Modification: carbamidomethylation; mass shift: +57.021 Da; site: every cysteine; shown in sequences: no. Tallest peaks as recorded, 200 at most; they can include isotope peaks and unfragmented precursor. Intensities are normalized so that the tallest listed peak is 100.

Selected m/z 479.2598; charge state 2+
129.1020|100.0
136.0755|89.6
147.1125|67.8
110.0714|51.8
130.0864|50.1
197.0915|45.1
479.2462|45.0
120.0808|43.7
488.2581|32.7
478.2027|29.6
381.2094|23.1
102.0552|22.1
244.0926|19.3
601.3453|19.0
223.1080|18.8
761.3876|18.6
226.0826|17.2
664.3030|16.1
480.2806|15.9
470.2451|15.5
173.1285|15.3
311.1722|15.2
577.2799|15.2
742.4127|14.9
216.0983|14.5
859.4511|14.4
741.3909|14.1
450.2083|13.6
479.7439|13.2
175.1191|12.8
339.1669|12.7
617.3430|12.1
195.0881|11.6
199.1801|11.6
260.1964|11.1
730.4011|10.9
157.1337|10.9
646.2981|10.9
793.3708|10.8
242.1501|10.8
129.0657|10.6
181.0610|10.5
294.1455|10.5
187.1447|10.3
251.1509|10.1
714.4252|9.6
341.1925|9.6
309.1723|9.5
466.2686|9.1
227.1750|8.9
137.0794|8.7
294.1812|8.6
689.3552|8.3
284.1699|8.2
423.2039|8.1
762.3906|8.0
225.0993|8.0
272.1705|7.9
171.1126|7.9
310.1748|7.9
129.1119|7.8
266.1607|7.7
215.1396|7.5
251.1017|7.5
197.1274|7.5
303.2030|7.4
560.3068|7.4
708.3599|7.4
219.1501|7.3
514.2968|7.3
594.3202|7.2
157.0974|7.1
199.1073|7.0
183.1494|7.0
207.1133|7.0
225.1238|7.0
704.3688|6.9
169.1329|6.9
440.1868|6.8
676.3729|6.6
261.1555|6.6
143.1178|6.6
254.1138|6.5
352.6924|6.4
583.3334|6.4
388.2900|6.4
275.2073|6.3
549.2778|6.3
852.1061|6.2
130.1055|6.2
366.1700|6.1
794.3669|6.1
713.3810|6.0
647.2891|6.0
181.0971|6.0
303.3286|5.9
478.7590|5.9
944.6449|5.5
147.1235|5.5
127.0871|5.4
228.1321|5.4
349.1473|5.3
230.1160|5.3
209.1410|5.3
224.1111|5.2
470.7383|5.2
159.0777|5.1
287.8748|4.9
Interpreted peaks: a1 102.0552, immonium H 110.0714, immonium F 120.0808, y1-18 129.1020, y1-17 130.0864, y1-18+i 130.1055, y1 147.1125, a2 216.0983, b2-18 226.0826, b2 244.0926, y2-18 266.1607, y2 284.1699, b3-18 339.1669, y3 341.1925, y4 488.2581, y5 601.3453, y6 714.4252
Sequence: ENILFGHK
Estimated confidence: high, 99%
Modified residues: none
Calculated monoisotopic mass: 956.5080 Da
Error: -3.0 ppm
Backbone bonds with an ion: 6 of 7
Source protein: Multiple drug resistance-associated protein-like transporter 1 (MLT1, Q5A762)
Protein positions: 761-768
Species: Candida albicans
Residues the ladder does not order: E1-N2
Likely interfering peptide: TNFQYGVK, charge 2, m/z 478.75; its peaks: y3 303.2030, y4 466.2686, y5 594.3202, y6 741.3909

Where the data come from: Protein digestion was performed with trypsin. Precursor fragmentation: HCD.